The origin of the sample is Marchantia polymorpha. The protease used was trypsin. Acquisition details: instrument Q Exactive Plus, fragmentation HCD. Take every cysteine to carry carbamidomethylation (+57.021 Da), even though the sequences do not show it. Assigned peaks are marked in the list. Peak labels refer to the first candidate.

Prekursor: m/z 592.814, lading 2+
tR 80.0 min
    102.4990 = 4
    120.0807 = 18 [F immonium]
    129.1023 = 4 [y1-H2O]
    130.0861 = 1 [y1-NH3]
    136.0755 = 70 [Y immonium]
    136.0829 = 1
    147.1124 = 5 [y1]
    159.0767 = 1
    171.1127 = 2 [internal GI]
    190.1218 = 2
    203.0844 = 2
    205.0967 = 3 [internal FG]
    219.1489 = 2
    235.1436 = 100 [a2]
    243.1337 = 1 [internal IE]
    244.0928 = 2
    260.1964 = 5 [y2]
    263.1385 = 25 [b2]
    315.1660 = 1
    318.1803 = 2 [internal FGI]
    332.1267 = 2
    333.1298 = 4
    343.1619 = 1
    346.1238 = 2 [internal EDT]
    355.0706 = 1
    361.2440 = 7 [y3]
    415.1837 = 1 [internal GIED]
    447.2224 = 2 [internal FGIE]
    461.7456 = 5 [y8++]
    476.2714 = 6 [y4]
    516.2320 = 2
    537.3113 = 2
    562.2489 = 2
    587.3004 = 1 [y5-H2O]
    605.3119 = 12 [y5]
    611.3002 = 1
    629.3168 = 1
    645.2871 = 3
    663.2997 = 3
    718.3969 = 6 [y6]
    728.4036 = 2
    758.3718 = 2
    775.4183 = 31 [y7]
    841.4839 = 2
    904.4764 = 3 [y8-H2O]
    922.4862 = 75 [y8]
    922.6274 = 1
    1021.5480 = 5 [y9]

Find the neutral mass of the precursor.
By the relation M = (m/z − 1.00728) × 2, M is 1183.613 Da.

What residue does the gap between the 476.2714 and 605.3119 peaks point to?
Subtraction gives 129.0405, which matches the residue mass of glutamate (E) (129.0426).

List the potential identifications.
YVFGIEDTLK
Probability correct: 99%

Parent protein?
eRF1/Pelota-like N-terminal domain-containing protein (AXG93_2834s1190, A0A176WFJ1), residues 332 to 341; it is shared, with other genes numbering 1.

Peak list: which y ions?
y1, y2, y3, y4, y5, y6, y7, y8 and y9.